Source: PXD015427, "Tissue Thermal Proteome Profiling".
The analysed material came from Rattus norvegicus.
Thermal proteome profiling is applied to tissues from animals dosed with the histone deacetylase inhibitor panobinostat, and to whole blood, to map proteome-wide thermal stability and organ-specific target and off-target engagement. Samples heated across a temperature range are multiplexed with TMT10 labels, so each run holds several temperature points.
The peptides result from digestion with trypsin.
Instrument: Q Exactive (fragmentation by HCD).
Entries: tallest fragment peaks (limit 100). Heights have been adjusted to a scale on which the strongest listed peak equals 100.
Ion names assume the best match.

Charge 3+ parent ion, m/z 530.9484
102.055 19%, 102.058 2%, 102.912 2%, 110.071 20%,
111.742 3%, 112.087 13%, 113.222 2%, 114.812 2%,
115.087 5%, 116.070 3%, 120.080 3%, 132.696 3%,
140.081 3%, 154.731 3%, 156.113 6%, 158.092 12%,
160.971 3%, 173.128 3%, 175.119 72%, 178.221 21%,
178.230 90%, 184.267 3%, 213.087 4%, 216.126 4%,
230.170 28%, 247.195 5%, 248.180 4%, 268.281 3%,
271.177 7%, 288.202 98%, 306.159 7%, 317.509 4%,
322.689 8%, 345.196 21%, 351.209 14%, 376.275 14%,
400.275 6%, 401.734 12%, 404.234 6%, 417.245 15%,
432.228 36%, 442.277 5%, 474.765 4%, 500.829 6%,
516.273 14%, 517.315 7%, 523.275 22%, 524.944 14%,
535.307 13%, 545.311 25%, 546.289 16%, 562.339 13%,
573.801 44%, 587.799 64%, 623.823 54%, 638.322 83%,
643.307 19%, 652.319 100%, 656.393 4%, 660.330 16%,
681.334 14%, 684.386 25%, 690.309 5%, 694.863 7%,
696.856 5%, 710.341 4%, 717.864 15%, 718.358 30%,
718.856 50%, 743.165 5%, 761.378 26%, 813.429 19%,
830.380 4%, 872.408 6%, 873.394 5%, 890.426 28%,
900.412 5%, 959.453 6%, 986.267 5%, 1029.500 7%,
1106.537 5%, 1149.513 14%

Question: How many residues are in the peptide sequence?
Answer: The peptide is 11 residues long.

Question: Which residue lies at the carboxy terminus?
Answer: It is arginine (R).

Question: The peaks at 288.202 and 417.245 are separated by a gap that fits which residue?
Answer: The gap is 129.043, which matches glutamate (E), residue mass 129.043.

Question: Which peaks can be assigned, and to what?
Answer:
102.055,imm(E)
112.087,imm(R-NH3)
158.092,y1-NH3+
175.119,y1+
230.170,whole tag
271.177,y2-NH3+
288.202,y2+
345.196,b1+
351.209,b4++
404.234,a2+
417.245,y3+
432.228,b2+
517.315,a3+
523.275,b7++
524.944,p-H2O+++
545.311,b3+
546.289,y4+
587.799,b8++
623.823,y10++
643.307,y5-NH3+
652.319,b9++
660.330,y5+
684.386,b4-NH3+
761.378,y6+
813.429,b5-NH3+
872.408,y7-H2O+
873.394,y7-NH3+
890.426,y7+
1029.500,y8-NH3+

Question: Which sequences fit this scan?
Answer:
* [+229.1629]-DSLRETNEELR, 99%

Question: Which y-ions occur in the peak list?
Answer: y1, y2, y3, y4, y5, y6, y7 and y10.

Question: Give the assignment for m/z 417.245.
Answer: The signal at m/z 417.245 corresponds to y3+, namely the last 3 residues (ELR), charge 1+.